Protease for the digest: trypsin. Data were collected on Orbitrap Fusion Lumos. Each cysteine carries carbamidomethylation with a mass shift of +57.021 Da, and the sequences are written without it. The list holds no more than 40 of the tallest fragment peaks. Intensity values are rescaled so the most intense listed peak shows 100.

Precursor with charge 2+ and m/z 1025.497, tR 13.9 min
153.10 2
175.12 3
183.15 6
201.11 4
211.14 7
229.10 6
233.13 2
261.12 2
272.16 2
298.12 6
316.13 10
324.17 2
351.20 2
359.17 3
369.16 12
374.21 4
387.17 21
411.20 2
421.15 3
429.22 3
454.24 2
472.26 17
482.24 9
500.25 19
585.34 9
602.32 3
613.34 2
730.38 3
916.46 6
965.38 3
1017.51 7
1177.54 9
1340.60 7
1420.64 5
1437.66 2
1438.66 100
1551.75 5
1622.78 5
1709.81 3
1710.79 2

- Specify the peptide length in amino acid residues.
  Residues: 17.

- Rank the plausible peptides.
    IPMSALPYCTWQEVQAR: very high, 99%

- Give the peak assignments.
  175.12 y(1)
183.15 a(2)
211.14 b(2)
272.16 int SAL
298.12 int PMS-H2O
316.13 int PMS
324.17 b(3)-H2O
374.21 y(3)
387.17 int PMSA
411.20 b(4)-H2O
421.15 int PYC
429.22 b(4)
482.24 b(5)-H2O
500.25 b(5)
585.34 a(6)
602.32 y(5)
613.34 b(6)
730.38 y(6)
916.46 y(7)
1017.51 y(8)
1177.54 y(9)
1340.60 y(10)
1420.64 y(11)-NH3
1437.66 y(11)

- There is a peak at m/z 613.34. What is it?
  The peak at m/z 613.34 is assigned to b(6), which represents the first 6 residues (IPMSAL), charge 1+.

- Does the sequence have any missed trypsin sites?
  None.

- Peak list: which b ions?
  b2, b4, b5 and b6.

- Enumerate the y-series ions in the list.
  y1, y3, y5, y6, y7, y8, y9, y10 and y11.